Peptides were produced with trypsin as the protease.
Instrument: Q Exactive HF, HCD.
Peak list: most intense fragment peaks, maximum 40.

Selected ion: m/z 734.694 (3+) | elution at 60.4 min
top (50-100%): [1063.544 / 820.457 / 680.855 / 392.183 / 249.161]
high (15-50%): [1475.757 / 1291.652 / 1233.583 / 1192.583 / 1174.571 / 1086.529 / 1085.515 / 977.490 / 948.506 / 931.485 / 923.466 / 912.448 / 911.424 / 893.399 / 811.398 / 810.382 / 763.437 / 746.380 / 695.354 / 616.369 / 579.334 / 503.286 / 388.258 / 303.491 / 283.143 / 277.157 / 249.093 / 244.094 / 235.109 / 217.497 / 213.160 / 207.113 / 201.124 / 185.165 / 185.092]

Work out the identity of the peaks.
388.258 is y3 +QLK, 503.286 is y4 +D, 616.369 is y5 +L, 763.437 is y6 +F, 820.457 is y7 +G, 948.506 is y8 +Q, 1063.544 is y9 +D, 1192.583 is y10 +E, 1291.652 is y11 +V, 277.157 is b2 +LY, 392.183 is b3 +D, 911.424 is b8, 931.485 is y8-NH3, 1174.571 is y10-H2O, 746.380 is b7-H2O, 893.399 is b8-H2O, 249.161 is a2, 201.124 is internal IS, 244.094 is internal DQ, 249.093 is internal TM(ox)

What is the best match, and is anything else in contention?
{"LYDISATM(ox)VEDQGFLDQLK": "99%"}

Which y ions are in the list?
y3, y4, y5, y6, y7, y8, y9, y10 and y11.

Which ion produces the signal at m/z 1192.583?
At m/z 1192.583: y10, corresponding to the last 10 residues (EDQGFLDQLK), charge 1+.